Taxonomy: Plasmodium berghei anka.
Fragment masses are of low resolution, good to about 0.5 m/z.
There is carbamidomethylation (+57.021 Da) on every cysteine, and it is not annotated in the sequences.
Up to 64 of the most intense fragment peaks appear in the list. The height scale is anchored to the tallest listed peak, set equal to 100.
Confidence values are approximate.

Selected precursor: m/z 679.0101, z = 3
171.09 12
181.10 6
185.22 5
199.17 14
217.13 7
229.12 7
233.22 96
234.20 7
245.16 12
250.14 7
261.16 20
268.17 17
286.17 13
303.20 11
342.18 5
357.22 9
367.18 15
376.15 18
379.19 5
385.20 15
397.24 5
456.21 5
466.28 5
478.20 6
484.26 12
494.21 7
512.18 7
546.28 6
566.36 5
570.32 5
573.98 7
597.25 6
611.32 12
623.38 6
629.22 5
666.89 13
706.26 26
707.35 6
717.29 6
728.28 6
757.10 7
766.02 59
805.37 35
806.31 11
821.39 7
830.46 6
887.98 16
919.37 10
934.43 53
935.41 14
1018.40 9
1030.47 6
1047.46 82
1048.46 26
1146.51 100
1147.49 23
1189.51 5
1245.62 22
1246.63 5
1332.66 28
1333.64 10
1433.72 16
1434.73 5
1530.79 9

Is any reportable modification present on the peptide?
The answer is no.

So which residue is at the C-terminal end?
K, that is, lysine.

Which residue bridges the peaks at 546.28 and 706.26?
The peaks are 159.98 apart, matching cysteine (C) with carbamidomethylation with residue mass 160.03.

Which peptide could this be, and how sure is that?
FIDEPTSVVLEVCNERK [confident]

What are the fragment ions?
[(303.20, "y_2"), (546.28, "y_4"), (706.26, "y_5"), (805.37, "y_6"), (934.43, "y_7"), (1047.46, "y_8"), (1146.51, "y_9"), (573.98, "y_9(2+)"), (1245.62, "y_10"), (623.38, "y_10(2+)"), (1332.66, "y_11"), (666.89, "y_11(2+)"), (1433.72, "y_12"), (717.29, "y_12(2+)"), (1530.79, "y_13"), (766.02, "y_13(2+)"), (830.46, "y_14(2+)"), (887.98, "y_15(2+)"), (261.16, "b_2"), (376.15, "b_3"), (286.17, "y_2-NH3"), (1030.47, "y_8-NH3"), (821.39, "y_14-H2O(2+)"), (233.22, "a_2"), (707.35, "y_5 iso1"), (806.31, "y_6 iso1"), (935.41, "y_7 iso1"), (1048.46, "y_8 iso1"), (1147.49, "y_9 iso1"), (1246.63, "y_10 iso1"), (1333.64, "y_11 iso1"), (1434.73, "y_12 iso1")]